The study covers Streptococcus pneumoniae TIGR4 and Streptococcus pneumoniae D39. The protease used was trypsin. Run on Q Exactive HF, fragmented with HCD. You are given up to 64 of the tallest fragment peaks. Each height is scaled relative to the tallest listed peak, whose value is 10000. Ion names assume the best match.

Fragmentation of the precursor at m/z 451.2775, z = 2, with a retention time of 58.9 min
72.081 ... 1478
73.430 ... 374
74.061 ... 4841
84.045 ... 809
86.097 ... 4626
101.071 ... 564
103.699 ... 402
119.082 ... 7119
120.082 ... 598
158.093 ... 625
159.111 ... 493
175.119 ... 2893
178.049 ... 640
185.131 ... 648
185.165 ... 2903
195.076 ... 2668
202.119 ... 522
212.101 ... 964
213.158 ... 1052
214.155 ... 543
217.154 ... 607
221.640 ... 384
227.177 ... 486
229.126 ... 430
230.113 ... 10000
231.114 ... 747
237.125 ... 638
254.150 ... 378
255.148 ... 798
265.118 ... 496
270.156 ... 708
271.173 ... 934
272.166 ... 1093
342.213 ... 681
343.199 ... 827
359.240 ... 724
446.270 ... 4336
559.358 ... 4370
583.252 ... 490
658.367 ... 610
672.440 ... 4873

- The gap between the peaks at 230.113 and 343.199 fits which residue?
  The distance between the peaks is 113.086, which fits the residue mass of leucine or isoleucine (L/I), 113.084.

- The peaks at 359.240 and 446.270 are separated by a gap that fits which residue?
  The two peaks differ by 87.030; this matches serine (S), residue mass 87.032.

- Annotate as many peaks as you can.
  74.061 a(1) | 84.045 Imm-Q-NH3 | 86.097 Imm-L/I | 101.071 Imm-Q | 158.093 y(1)-NH3 | 175.119 y(1) | 202.119 a(2) | 212.101 b(2)-H2O | 227.177 internal IL | 230.113 b(2) | 271.173 y(2)-NH3 | 342.213 y(3)-NH3 | 343.199 b(3) | 359.240 y(3) | 446.270 y(4) | 559.358 y(5) | 672.440 y(6)

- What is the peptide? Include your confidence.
  TQILSALR
Conf.: firm
Competing matches: n/a